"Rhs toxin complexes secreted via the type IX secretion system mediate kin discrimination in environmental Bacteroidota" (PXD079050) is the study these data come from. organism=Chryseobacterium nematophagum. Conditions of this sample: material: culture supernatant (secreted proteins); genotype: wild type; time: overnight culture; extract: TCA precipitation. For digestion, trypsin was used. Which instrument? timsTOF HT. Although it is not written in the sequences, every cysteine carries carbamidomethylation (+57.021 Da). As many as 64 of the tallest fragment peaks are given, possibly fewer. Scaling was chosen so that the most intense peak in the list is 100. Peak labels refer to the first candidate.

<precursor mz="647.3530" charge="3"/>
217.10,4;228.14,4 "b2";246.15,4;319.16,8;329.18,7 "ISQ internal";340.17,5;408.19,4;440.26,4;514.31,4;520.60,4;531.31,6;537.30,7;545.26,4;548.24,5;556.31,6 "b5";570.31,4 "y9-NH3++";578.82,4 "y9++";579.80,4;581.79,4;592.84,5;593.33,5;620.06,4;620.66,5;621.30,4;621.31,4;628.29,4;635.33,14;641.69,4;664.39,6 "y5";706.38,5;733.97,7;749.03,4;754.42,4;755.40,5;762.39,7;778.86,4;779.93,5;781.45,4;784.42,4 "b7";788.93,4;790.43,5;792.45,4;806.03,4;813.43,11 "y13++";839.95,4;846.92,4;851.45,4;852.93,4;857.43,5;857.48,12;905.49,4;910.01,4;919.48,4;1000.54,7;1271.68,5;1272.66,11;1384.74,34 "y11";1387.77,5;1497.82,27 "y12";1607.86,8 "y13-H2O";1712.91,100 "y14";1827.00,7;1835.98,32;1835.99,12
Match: NISQLIDELSYKLEFK
Est. probability: 0.90
Modified residues: none; Explained intensity: 42%; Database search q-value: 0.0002; Organism: Chryseobacterium nematophagum; Residues whose order the peaks leave open: N1-I2, I6-D7, E8-Y11, K12-K16